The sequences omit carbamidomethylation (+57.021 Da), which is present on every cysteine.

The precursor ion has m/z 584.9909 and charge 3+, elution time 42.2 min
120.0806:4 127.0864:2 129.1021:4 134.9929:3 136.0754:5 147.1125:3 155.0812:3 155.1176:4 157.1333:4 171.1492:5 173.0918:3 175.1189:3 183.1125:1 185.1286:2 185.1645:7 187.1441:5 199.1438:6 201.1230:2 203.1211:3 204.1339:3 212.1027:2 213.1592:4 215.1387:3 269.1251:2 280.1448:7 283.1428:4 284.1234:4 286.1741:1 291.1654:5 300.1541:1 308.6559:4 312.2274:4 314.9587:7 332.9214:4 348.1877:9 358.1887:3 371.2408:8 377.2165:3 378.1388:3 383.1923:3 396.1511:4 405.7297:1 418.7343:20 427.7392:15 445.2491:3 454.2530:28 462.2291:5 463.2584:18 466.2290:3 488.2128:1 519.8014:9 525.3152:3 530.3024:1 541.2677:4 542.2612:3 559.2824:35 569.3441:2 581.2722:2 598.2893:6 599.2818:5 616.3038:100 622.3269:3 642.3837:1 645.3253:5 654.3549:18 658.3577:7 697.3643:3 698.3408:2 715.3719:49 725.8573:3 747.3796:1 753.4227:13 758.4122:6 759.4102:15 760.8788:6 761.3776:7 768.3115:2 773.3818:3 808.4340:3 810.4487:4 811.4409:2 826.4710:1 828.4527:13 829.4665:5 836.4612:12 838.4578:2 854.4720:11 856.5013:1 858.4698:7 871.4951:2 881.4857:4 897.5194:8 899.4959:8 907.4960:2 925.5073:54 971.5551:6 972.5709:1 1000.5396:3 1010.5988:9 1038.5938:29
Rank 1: TLRPGEVTALVGPNGSGK
Confidence: 99%
Monoisotopic mass: 1751.9530 Da
Matched intensity: 78%
Bonds covered: 15 of 17
Order not fixed by the main ion series: T1-L2, P4-G5
Matched peaks: 147.1125 y_1+; 204.1339 y_2+; 291.1654 y_3+; 348.1877 y_4+; 462.2291 y_5+; 559.2824 y_6+; 280.1448 y_6++; 616.3038 y_7+; 308.6559 y_7++; 715.3719 y_8+; 358.1887 y_8++; 828.4527 y_9+; 899.4959 y_10+; 1000.5396 y_11+; 215.1387 b_2+; 371.2408 b_3+; 525.3152 b_5+; 654.3549 b_6+; 753.4227 b_7+; 377.2165 b_7++; 854.4720 b_8+; 427.7392 b_8++; 925.5073 b_9+; 463.2584 b_9++; 1038.5938 b_10+; 519.8014 b_10++; 129.1021 y_1-H2O+; 541.2677 y_6-H2O+; 542.2612 y_6-NH3+; 598.2893 y_7-H2O+; 599.2818 y_7-NH3+; 697.3643 y_8-H2O+; 698.3408 y_8-NH3+; 810.4487 y_9-H2O+; 405.7297 y_9-H2O++; 881.4857 y_10-H2O+; 836.4612 b_8-H2O+; 418.7343 b_8-H2O++; 907.4960 b_9-H2O+; 454.2530 b_9-H2O++; 187.1441 a_2+; 826.4710 a_8+; 897.5194 a_9+; 1010.5988 a_10+; 127.0864 PG-CO internal; 155.0812 PG internal; 157.1333 AL-CO internal; 173.0918 TA internal; 183.1125 VT-H2O internal; 185.1286 AL internal; 185.1645 LV-CO internal; 201.1230 VT internal; 212.1027 PN internal; 213.1592 LV internal; 269.1251 GPN internal; 284.1234 PGE internal; 286.1741 TAL internal; 383.1923 PGEV internal

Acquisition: Source species: Homo sapiens. Fragmentation was carried out by HCD.